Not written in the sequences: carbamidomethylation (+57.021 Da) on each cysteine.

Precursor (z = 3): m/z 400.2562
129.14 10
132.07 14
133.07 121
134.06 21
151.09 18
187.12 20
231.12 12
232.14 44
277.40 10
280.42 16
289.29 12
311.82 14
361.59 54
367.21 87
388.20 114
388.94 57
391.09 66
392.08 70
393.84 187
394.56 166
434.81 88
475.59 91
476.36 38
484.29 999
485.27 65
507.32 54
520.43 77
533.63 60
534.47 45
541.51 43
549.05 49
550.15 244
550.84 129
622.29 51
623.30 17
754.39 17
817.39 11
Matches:
#1 VK(+4)VNK(+4)DDIQK(+4) [0.99]
Chemical formula: C51H79[2H]12N15O17; Share of listed intensity explained: 66%; Bond coverage: 7 of 9; Protein: Myosin-9 (MYH9, P35579); Precursor neutral mass: 1197.747 Da
Peak labels: 133.07: y1-H2O, 232.14: b2, 367.21: y9^3+, 392.08: y3, 394.56: parent-H2O^3+, 434.81: y7^2+, 475.59: y8-H2O^2+ or y8-NH3^2+, 484.29: y8^2+, 507.32: y4, 541.51: y9-H2O^2+, 550.15: y9^2+, 622.29: y5, 623.30: y5 13C, 754.39: y6

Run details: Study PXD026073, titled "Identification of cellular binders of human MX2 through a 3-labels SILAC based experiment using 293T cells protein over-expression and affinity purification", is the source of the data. The biological source of the sample is Homo sapiens. Sample details: strain: 293T; material: cell lysate; extract: streptavidin affinity purification. The protease used was trypsin. Mass spectrometer: LTQ Orbitrap Velos. Low-resolution MS/MS; allow 0.5 m/z on fragment masses.